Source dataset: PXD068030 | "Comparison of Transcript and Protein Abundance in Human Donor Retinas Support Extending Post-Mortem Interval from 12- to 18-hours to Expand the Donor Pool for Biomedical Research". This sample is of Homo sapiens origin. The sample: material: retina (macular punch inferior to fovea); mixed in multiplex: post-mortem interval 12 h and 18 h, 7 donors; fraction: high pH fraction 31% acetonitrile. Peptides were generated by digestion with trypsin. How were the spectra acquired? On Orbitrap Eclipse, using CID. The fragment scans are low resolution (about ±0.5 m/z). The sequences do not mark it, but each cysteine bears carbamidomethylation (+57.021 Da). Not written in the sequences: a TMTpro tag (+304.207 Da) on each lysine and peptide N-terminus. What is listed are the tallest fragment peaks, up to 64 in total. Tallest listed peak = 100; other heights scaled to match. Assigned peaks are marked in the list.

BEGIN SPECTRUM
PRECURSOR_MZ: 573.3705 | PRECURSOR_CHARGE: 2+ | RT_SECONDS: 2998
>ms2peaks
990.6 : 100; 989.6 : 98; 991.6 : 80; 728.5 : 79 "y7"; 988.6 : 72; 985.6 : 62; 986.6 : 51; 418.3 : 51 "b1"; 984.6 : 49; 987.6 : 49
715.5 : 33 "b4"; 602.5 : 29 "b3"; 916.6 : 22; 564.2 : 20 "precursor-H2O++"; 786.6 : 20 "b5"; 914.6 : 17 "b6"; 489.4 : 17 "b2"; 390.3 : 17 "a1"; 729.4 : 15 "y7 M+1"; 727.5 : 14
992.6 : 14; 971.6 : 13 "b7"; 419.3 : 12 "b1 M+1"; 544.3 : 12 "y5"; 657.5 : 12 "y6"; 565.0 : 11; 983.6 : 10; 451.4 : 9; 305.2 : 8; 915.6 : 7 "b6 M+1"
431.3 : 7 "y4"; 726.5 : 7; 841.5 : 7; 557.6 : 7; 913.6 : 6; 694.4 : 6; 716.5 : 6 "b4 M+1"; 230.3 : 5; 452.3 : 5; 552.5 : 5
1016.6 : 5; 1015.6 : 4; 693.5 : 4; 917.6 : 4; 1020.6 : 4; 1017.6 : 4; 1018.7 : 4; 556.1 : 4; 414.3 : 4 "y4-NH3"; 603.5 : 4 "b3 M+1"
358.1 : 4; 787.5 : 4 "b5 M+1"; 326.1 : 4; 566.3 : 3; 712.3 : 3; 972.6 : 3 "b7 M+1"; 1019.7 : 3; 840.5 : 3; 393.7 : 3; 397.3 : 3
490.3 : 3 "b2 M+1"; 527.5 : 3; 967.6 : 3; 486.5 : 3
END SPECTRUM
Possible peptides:
#1 IAIIAQGR [confident, 99%]
Modifications: only the fixed ones
Molecular formula: C45[13C]7H93N13[15N]2O13
Precursor error: +1.0 ppm
Cleavages seen: 7 of 7
Protein match: Retinal-specific phospholipid-transporting ATPase ABCA4 (ABCA4, P78363)
Position in protein: 1130-1137
Taxon: Homo sapiens
Precursor neutral mass: 1144.726 Da
Order taken from the database: none